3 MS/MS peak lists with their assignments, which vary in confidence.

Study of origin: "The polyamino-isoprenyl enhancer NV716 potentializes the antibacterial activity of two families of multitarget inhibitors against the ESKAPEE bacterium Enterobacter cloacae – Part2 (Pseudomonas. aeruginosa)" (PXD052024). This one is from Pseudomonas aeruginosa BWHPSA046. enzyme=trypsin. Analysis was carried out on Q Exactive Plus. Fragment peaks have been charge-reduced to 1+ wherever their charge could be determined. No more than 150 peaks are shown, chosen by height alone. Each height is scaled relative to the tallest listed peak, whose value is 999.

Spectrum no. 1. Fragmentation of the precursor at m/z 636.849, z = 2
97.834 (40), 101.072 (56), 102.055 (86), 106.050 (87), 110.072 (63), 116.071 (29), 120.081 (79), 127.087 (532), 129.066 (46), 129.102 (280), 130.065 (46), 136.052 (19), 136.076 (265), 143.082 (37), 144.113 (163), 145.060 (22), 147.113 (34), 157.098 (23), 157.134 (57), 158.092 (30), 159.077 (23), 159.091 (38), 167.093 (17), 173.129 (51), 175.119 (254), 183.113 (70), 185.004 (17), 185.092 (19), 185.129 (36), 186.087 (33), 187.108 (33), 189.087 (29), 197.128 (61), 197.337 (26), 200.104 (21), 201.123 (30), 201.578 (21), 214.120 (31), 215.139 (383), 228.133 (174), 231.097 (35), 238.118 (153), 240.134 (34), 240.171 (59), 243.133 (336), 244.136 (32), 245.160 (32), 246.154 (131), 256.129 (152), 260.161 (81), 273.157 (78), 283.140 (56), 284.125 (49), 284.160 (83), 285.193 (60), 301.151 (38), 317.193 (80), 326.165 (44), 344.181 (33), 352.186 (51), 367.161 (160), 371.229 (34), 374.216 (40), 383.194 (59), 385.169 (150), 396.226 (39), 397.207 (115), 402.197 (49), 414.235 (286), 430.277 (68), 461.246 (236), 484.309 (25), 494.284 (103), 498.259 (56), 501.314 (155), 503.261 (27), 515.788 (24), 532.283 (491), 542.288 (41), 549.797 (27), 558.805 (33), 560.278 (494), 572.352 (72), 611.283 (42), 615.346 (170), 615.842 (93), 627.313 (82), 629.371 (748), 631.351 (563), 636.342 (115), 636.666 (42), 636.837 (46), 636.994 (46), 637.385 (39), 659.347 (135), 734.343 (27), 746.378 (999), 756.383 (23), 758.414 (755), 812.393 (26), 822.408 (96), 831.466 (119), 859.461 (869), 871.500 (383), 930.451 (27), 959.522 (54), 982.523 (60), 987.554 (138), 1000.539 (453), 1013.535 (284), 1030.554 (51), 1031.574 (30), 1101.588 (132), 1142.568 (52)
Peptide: K[Carbamyl]TELEGAALAAR
Conf.: 80%
Alternative assignments: [Carbamyl]-KTELEGAALAAR 10%
Source protein: Phenylalanine--tRNA ligase alpha subunit (pheS, Q9I0A3) | Location: 75-86 | Neutral mass: 1271.683 Da
What each peak is for the leading candidate: 102.055 -> Imm-E | 144.113 -> a1 | 158.092 -> y1-NH3 | 175.119 -> y1 | 200.104 -> int(GAA) | 245.160 -> a2 | 246.154 -> y2 | 256.129 -> b2-NH3 | 273.157 -> b2 | 317.193 -> y3 | 344.181 -> int(TEL) | 385.169 -> b3-NH3 | 402.197 -> b3 | 430.277 -> y4 | 498.259 -> b4-NH3 | 501.314 -> y5 | 542.288 -> y11-H2O²⁺ | 549.797 -> b11²⁺ | 572.352 -> y6 | 629.371 -> y7 | 758.414 -> y8 | 871.500 -> y9 | 982.523 -> y10-H2O | 1000.539 -> y10 | 1101.588 -> y11

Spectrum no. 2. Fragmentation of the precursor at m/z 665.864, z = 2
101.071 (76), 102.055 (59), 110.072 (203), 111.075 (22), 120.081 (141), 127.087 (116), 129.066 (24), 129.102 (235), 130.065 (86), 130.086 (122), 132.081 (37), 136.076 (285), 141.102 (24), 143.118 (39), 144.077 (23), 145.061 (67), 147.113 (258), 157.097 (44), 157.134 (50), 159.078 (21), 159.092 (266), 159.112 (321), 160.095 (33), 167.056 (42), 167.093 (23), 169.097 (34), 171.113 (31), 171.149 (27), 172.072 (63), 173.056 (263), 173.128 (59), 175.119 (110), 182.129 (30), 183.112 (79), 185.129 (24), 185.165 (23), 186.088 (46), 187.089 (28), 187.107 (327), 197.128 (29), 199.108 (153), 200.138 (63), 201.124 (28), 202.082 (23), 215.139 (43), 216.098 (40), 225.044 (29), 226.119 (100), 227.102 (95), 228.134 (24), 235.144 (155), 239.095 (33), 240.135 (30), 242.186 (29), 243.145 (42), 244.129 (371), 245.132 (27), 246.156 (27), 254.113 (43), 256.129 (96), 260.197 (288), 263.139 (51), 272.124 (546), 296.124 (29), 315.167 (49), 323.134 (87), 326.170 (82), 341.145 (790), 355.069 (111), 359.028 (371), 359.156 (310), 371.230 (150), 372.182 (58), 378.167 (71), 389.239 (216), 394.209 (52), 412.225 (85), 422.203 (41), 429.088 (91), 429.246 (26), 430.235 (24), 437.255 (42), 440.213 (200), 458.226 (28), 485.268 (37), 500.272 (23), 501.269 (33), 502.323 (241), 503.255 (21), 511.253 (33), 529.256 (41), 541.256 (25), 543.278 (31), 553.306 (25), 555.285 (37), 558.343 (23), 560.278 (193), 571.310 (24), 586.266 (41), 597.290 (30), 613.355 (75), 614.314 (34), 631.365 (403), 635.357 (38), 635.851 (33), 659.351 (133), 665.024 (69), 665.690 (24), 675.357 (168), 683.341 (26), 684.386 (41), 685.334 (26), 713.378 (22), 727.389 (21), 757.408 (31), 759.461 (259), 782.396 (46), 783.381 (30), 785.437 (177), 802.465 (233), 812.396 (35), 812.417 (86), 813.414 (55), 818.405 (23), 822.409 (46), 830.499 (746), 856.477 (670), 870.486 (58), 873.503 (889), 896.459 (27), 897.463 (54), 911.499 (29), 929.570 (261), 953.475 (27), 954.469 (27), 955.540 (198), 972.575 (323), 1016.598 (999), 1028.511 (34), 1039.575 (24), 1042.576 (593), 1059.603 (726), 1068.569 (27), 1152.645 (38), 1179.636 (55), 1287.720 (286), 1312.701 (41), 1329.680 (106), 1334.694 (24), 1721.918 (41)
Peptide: DGVSVAK[Carbamyl]EIELK
Conf.: 90%
Alternative assignments: none found
Theoretical neutral mass: 1329.7140 Da | Source protein: Chaperonin GroEL (groEL, P30718) | Location: 52-63 | Neutral mass: 1329.713 Da
What each peak is: 102.055 -> Imm-E | 129.102 -> y1-H2O | 130.086 -> y1-NH3 | 143.118 -> int(VA-CO) | 145.061 -> a2 | 147.113 -> y1 | 157.097 -> int(GV) | 159.112 -> int(VS-CO) | 169.097 -> int(VS-H2O) | 171.113 -> int(VA) | 173.056 -> b2 | 187.107 -> int(VS) | 242.186 -> y2-H2O | 243.145 -> int(AK[Carbamyl]) | 244.129 -> a3 | 245.132 -> a3 iso1 | 254.113 -> b3-H2O | 260.197 -> y2 | 272.124 -> b3 | 341.145 -> b4-H2O | 359.156 -> b4 | 371.230 -> y3-H2O | 389.239 -> y3 | 429.246 -> int(SVAK[Carbamyl]) | 437.255 -> y7²⁺ | 440.213 -> b5-H2O | 458.226 -> b5 | 485.268 -> int(AK[Carbamyl]EI) | 501.269 -> a6 | 502.323 -> y4 | 511.253 -> b6-H2O | 529.256 -> b6 | 543.278 -> int(K[Carbamyl]EIE) | 613.355 -> y5-H2O | 631.365 -> y5 | 683.341 -> b7-NH3 | 785.437 -> y6-NH3 | 802.465 -> y6 | 856.477 -> y7-NH3 | 873.503 -> y7 | 955.540 -> y8-NH3 | 972.575 -> y8 | 1042.576 -> y9-NH3 | 1059.603 -> y9

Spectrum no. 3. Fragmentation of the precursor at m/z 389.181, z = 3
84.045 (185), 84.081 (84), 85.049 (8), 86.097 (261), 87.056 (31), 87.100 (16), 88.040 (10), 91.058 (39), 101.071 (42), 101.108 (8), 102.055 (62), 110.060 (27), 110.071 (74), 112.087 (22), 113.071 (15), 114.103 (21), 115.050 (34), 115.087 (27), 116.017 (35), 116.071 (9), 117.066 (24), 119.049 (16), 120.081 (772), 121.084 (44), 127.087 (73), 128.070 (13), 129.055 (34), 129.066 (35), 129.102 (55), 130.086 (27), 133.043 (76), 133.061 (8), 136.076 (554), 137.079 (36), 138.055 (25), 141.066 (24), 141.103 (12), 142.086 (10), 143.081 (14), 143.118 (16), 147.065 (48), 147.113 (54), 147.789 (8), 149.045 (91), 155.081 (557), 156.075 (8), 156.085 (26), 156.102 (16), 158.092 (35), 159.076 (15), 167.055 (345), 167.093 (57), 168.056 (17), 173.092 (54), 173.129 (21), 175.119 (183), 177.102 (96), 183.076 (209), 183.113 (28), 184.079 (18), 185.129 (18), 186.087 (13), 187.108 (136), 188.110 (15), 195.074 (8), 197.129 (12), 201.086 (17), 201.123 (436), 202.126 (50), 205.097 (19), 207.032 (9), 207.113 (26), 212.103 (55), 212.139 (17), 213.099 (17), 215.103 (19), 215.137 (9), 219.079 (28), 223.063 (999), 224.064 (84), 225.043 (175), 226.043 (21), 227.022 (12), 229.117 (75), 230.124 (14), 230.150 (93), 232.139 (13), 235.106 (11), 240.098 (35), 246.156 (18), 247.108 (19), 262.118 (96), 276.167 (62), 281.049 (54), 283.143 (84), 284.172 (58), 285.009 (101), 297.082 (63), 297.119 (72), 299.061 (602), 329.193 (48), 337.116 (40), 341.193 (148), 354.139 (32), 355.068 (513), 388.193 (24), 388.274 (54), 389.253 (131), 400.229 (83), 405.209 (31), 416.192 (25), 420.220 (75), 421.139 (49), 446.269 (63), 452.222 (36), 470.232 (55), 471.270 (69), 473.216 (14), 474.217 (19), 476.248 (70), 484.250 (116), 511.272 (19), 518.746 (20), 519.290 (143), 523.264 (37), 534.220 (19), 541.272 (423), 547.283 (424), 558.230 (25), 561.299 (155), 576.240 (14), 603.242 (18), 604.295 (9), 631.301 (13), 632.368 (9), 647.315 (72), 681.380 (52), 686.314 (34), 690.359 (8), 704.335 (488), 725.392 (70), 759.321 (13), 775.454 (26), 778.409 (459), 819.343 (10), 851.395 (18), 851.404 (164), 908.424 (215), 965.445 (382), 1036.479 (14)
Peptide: EAGGFYAEH[Carbamidomethyl]K
Conf.: 65%
Alternative assignments: EAGGFYAE[Carbamidomethyl]HK 10%
Neutral mass: 1164.521 Da
What each peak is for the leading candidate: 84.045 -> Imm-E-H2O | 84.081 -> Imm-K-NH3 | 85.049 -> Imm-E-H2O iso1 | 101.108 -> Imm-K | 102.055 -> a1 | 110.071 -> Imm-H | 120.081 -> Imm-F | 121.084 -> Imm-F iso1 | 129.102 -> y1-H2O | 130.086 -> y1-NH3 | 136.076 -> Imm-Y | 137.079 -> Imm-Y iso1 | 147.113 -> y1 | 173.092 -> a2 | 183.076 -> b2-H2O | 184.079 -> b2-H2O iso1 | 186.087 -> int(AGG) | 201.086 -> b2 | 240.098 -> b3-H2O | 262.118 -> int(GGF) | 297.119 -> b4-H2O | 341.193 -> y2 | 452.222 -> y3-H2O | 470.232 -> y3 | 474.217 -> y8-H2O²⁺ | 518.746 -> y9²⁺ | 523.264 -> y4-H2O | 541.272 -> y4 | 558.230 -> int(YAEH[Carbamidomethyl]) | 704.335 -> y5 | 851.404 -> y6 | 908.424 -> y7 | 965.445 -> y8 | 1036.479 -> y9